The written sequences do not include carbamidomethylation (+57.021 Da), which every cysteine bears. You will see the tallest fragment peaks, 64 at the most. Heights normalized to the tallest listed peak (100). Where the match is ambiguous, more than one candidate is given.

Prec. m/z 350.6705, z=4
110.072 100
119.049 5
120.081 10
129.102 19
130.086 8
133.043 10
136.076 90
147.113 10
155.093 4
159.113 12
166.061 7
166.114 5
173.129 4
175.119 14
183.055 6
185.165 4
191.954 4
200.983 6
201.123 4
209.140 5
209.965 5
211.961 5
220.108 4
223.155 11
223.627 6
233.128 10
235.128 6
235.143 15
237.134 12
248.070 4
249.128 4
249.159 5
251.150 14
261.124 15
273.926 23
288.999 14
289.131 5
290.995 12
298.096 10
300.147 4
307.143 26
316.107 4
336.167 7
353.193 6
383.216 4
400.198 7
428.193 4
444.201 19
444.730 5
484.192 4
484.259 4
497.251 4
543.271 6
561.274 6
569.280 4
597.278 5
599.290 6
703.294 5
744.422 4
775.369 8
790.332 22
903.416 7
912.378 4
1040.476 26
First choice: PYVHLSCVHCK, 99%
PTMs: only the fixed ones; Intensity explained: 66%; Bond coverage: 9 of 10; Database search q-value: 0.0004; Neutral mass: 1398.653 Da
Assignments: 110.072 (H immonium) | 136.076 (Y immonium) | 1040.476 (y8) | 307.143 (y2) | 790.332 (y6) | 129.102 (y1-H2O) | 444.201 (y3) | 261.124 (b2) | 251.150 (int HL) | 237.134 (int VH) | 223.155 (int HL-CO) | 298.096 (int HC) | 147.113 (y1) | 233.128 (a2) | 133.043 (C(cam) immonium) | 130.086 (y1-NH3) | 903.416 (y7) | 400.198 (int YVH) | 561.274 (y9-H2O(2+)) | 543.271 (y4) | 703.294 (y5) | 209.140 (int VH-CO) | 289.131 (y2-H2O) | 249.128 (b4(2+)) | 173.129 (int LS-CO) | 497.251 (b4) | 248.070 (int SC) | 201.123 (int LS)

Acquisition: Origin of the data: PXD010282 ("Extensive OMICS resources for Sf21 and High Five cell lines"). Species in the dataset: Spodoptera frugiperda and Trichoplusia ni. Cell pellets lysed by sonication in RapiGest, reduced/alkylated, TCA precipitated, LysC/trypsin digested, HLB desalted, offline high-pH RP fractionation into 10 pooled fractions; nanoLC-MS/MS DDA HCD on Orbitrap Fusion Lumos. Sample details: strain: Sf21; material: cells; extract: tryptic peptides, high pH reversed-phase prefractionated; method: MaxQuant Andromeda peak list, HCD FTMS. For digestion, trypsin was used. Fragment m/z values are singly charged equivalents where a charge could be assigned, and as recorded otherwise.